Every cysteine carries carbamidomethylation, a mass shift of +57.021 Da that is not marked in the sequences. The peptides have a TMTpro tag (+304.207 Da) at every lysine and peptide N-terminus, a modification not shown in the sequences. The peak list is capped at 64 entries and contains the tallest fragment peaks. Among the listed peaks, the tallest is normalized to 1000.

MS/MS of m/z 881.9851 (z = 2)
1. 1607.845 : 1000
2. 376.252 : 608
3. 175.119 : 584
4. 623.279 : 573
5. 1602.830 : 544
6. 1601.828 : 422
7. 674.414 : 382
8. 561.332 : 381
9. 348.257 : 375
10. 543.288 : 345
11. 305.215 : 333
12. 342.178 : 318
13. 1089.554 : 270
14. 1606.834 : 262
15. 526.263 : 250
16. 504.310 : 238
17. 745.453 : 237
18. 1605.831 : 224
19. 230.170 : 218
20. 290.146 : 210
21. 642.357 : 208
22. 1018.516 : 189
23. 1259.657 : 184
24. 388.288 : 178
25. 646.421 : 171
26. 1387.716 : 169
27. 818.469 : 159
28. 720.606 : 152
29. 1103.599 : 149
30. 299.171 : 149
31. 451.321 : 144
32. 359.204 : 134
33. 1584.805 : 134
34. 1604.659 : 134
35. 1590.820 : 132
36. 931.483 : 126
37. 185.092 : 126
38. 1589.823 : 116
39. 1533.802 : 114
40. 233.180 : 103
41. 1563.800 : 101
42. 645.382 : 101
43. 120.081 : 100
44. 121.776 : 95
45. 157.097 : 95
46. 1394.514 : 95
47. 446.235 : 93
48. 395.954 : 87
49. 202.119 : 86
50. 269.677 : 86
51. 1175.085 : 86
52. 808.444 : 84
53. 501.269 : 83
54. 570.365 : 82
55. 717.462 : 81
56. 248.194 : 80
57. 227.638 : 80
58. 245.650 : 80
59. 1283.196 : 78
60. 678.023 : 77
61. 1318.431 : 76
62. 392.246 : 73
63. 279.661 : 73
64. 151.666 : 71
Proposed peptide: AQGLASTSTVPSPSR
How sure: 0.99
PTMs: only the fixed ones; Formula: C68[13C]7H128N20[15N]2O26; Precursor mass error: +0.6 ppm; Organism: Rattus norvegicus; Observed mass: 1761.956 Da; Residues whose order the peaks leave open: T7-T9, P13-S14
Matched peaks:
* 157.097 = int. PS-CO
* 175.119 = y_1
* 185.092 = int. PS
* 299.171 = int. QGL
* 305.215 = cleaved tag
* 342.178 = y_3-NH3
* 348.257 = a_1
* 359.204 = y_3
* 376.252 = b_1
* 446.235 = y_4
* 504.310 = b_2
* 526.263 = y_5-NH3
* 543.288 = y_5
* 561.332 = b_3
* 642.357 = y_6
* 646.421 = a_4
* 674.414 = b_4
* 717.462 = a_5
* 745.453 = b_5
* 931.483 = y_9
* 1018.516 = y_10
* 1089.554 = y_11
* 1103.599 = b_9-H2O
* 1259.657 = y_13
* 1387.716 = y_14

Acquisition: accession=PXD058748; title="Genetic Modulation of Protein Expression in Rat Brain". The sample was sourced from Rattus norvegicus. Experimental condition: material: whole brain. Proteins were proteolysed with trypsin. Setup: Orbitrap Fusion, HCD.